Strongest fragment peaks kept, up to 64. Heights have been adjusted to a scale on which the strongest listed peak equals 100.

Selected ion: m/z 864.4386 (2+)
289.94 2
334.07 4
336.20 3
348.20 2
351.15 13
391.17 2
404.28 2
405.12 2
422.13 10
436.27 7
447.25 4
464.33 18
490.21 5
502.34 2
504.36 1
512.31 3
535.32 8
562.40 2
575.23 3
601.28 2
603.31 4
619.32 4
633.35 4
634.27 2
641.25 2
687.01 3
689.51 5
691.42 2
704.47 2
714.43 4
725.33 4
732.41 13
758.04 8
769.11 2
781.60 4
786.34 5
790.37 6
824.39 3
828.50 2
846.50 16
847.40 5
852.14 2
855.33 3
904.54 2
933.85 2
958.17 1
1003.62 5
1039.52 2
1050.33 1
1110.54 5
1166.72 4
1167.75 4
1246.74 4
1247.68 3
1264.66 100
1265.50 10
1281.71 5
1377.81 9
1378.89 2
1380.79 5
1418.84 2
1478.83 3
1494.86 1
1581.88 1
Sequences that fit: {"[+57.0215]-VGHLPGATNVYDVNSK": "high, 85%"}
PTMs: carbamidomethylation on the N-terminus
Matched intensity: 60%
Measured neutral mass: 1726.863 Da
Residues the ladder does not order: V1-G2, A7-T8
Peak assignments: 348.20 -> y3+, 351.15 -> b3+, 436.27 -> a4+, 447.25 -> y4+, 464.33 -> b4+, 562.40 -> y5+, 725.33 -> y6+, 758.04 -> y14++, 790.37 -> b8+, 824.39 -> y7+, 904.54 -> b9+, 1003.62 -> b10+, 1110.54 -> y10+, 1166.72 -> b11+, 1167.75 -> y11+, 1246.74 -> y12-H2O+, 1264.66 -> y12+, 1265.50 -> y12+ 13C, 1281.71 -> b12+, 1377.81 -> y13+, 1378.89 -> y13+ 13C, 1380.79 -> b13+, 1494.86 -> b14+, 1581.88 -> b15+

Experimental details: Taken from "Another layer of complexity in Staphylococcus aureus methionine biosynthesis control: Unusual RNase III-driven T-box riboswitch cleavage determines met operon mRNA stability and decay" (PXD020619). Sample from Staphylococcus aureus subsp. aureus str. Newman. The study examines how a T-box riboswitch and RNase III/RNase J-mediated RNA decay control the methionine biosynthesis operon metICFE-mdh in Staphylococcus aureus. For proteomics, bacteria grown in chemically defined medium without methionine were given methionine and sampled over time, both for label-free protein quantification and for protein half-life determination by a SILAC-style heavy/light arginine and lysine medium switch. Experimental condition: strain: Newman; material: cells; medium: chemically defined medium without methionine; treatment: methionine addition after methionine deprivation; dose: 10 mM methionine. Peptides were generated by digestion with trypsin. Expect fragment mass errors of up to 0.5 m/z.